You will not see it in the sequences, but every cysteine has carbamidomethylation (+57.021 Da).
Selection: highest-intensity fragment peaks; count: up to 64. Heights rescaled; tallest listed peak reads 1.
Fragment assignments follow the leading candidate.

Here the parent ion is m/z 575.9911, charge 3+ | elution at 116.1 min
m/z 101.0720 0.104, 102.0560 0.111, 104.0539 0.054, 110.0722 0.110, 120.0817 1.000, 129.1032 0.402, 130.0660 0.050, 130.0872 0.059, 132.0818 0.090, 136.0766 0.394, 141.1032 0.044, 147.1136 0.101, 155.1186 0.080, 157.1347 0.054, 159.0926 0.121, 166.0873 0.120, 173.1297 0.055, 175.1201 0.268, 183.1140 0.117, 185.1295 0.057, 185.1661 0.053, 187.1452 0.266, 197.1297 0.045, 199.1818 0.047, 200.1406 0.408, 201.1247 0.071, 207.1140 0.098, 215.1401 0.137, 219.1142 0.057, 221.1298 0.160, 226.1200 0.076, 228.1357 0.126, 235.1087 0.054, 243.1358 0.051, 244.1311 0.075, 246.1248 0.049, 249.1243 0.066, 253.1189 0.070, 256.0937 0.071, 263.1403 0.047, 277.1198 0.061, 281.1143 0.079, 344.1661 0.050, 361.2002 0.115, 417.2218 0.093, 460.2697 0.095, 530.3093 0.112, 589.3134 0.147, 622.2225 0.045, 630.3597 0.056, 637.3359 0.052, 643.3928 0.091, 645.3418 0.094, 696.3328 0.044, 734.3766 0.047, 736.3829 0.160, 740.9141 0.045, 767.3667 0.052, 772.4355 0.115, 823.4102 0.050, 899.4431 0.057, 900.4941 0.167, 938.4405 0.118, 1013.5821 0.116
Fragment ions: 175.1201 is y1 | 417.2218 is y3 | 530.3093 is y4 | 643.3928 is y5 | 772.4355 is y6 | 900.4941 is y7 | 1013.5821 is y8 | 228.1357 is b2 | 740.9141 is y12-H2O++ | 200.1406 is a2 | 101.0720 is imm Q | 102.0560 is imm E
Best hit: NLELDKLQEIINQR
Confidence in the match: 99%
Modifications: none | Precursor mass error: +5.4 ppm | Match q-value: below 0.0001 | Source protein: Glycerophosphocholine acyltransferase 1 (GPC1, A0A1D8PEV8) | Location: 48-61 | Residues whose order the peaks leave open: N1-L2, E3-K6, N12-Q13

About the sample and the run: Organism of origin: Candida albicans. Sample conditions: material: isolated mitochondria; extract: FASP trypsin digest. Proteins were proteolysed with trypsin. The spectra come from LTQ Orbitrap Elite, and fragmentation was by HCD.